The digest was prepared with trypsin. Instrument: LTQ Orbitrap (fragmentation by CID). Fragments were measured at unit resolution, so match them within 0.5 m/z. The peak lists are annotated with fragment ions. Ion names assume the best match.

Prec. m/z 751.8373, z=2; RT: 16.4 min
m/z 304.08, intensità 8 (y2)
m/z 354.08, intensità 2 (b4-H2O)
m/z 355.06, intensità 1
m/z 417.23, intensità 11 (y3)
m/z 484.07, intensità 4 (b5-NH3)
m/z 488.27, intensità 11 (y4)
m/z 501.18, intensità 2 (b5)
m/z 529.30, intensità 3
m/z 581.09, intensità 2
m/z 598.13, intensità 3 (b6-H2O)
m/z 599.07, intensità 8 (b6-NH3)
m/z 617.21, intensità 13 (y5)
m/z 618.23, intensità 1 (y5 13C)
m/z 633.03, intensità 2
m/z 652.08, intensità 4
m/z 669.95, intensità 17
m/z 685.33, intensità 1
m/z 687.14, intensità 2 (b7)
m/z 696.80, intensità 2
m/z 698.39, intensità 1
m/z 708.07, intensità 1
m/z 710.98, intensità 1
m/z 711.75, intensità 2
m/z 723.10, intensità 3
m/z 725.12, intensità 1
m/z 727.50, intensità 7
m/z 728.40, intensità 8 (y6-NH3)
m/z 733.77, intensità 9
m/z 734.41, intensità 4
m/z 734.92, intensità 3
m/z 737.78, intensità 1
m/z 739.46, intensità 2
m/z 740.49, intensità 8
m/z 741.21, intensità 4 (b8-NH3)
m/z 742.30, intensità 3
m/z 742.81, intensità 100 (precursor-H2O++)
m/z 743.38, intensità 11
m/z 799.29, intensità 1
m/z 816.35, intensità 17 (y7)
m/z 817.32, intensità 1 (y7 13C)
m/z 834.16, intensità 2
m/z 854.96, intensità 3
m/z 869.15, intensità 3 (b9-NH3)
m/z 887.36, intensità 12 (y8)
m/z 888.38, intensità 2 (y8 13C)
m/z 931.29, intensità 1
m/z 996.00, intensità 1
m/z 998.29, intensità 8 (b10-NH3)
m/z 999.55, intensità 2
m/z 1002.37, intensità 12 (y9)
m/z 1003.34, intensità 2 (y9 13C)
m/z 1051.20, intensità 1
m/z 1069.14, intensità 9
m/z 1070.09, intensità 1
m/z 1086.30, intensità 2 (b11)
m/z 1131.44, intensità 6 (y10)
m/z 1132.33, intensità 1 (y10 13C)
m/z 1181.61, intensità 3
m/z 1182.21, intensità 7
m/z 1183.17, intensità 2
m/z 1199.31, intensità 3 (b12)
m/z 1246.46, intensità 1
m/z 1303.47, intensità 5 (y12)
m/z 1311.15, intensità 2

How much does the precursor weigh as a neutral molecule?
1501.660 Da. Working: subtract the proton mass 1.00728 from the m/z, then multiply by 2.

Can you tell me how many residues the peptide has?
Residues: 14.

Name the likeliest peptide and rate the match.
{"QAGDEDAAQEAIER": "confident"}

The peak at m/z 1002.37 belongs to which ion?
The peak at m/z 1002.37 belongs to y9, i.e. the last 9 residues (DAAQEAIER), charge 1+.

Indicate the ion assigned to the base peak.
At m/z 742.81: precursor-H2O++, corresponding to the whole peptide after loss of water.

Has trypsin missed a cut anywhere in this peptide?
No missed sites.